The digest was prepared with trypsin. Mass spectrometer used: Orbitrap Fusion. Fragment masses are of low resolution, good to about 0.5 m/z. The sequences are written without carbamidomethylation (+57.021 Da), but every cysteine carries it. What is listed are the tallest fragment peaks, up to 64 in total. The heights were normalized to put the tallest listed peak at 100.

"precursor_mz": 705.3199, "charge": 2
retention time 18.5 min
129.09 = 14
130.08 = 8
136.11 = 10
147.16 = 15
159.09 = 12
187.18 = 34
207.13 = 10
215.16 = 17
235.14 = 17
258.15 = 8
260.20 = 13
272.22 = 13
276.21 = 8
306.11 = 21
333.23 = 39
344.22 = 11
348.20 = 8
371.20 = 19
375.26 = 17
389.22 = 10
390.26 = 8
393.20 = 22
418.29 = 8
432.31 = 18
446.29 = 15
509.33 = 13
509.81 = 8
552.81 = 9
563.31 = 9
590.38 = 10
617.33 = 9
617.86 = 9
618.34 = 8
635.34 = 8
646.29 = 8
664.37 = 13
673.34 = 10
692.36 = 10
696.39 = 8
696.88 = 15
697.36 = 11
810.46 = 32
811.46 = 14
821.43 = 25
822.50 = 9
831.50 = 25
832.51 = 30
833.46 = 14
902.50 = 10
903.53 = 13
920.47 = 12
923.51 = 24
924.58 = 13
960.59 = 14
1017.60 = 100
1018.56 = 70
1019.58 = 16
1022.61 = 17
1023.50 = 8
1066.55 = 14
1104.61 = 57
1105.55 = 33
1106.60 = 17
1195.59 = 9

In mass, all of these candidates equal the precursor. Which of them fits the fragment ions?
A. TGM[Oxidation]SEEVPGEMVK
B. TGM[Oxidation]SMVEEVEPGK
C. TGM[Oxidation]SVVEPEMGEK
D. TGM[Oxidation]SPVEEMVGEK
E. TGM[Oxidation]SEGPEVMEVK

Answer: D, TGM[Oxidation]SPVEEMVGEK. Per candidate, the matched b and y ions number 9 for A, 8 for B, 10 for C, 15 for D and 10 for E.

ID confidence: 99%
Matched peaks: 129.09 (y1-H2O), 147.16 (y1), 159.09 (b2), 258.15 (y2-H2O), 276.21 (y2), 306.11 (b3), 333.23 (y3), 375.26 (b4-H2O), 393.20 (b4), 432.31 (y4), 509.33 (y9 2+), 552.81 (y10 2+), 563.31 (y5), 692.36 (y6), 696.39 (precursor-H2O 2+), 821.43 (y7), 822.50 (y7 M+1), 902.50 (y8-H2O), 920.47 (y8), 1017.60 (y9), 1018.56 (y9 M+1), 1104.61 (y10), 1105.55 (y10 M+1)